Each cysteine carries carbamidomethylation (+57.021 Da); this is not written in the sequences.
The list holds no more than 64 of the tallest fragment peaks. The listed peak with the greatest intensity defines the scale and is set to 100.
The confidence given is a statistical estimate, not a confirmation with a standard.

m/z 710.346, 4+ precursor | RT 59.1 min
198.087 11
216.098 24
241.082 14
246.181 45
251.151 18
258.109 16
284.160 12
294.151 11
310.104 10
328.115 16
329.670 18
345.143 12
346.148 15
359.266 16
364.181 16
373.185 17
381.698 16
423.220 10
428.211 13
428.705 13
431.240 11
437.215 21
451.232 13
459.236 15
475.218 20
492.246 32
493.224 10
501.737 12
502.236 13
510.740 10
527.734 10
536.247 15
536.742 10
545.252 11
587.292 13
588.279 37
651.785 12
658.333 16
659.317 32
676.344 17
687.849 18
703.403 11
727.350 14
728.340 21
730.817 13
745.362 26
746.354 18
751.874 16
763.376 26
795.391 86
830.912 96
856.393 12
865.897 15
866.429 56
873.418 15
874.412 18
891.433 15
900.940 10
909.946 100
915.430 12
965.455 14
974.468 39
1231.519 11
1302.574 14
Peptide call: QPHLEASQESAASQEQREESQEIVK (confidence 0.99)
Chemical formula: C116H188N36O47
Monoisotopic mass: 2837.3428 Da
Share of listed intensity explained: 74%
Bond coverage: 13 of 24
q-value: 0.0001
Taxon: Caenorhabditis elegans
Residues whose order the peaks leave open: Q1-E5, E15-E19, S20-E22, V24-K25
Peak annotations:
198.087 11 SQ-H2O internal
216.098 24 SQ internal
241.082 14 ?
246.181 45 y2
251.151 18 HL internal
258.109 16 QE internal
284.160 12 ?
294.151 11 b5-H2O^2+
310.104 10 ?
328.115 16 ?
329.670 18 b6-H2O^2+
345.143 12 SQE internal
346.148 15 b3-NH3
359.266 16 y3
364.181 16 ?
373.185 17 b7-H2O^2+
381.698 16 ?
423.220 10 ?
428.211 13 ?
428.705 13 ?
431.240 11 ?
437.215 21 b8-H2O^2+
451.232 13 HLEA internal
459.236 15 b4-NH3
475.218 20 ?
492.246 32 ?
493.224 10 ?
501.737 12 b9-H2O^2+
502.236 13 b9-H2O^2+ 13C
510.740 10 b9^2+
527.734 10 ?
536.247 15 ?
536.742 10 ?
545.252 11 b10-H2O^2+
587.292 13 b5-H2O
588.279 37 b5-NH3
651.785 12 ?
658.333 16 b6-H2O
659.317 32 b6-NH3
676.344 17 b6
687.849 18 y11^2+
703.403 11 y6
727.350 14 ?
728.340 21 ?
730.817 13 ?
745.362 26 y20^3+
746.354 18 b7-NH3
751.874 16 y12^2+
763.376 26 b7
795.391 86 y13^2+
830.912 96 y14^2+
856.393 12 ?
865.897 15 ?
866.429 56 y15^2+
873.418 15 b8-H2O
874.412 18 b8-NH3
891.433 15 b8
900.940 10 y16-H2O^2+
909.946 100 y16^2+
915.430 12 ?
965.455 14 y17-H2O^2+
974.468 39 y17^2+
1231.519 11 ?
1302.574 14 ?

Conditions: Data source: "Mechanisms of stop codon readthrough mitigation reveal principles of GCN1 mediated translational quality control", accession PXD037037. Species in the dataset: Caenorhabditis elegans and Homo sapiens. The digesting enzyme was trypsin. Spectra were recorded on Q Exactive HF using HCD fragmentation.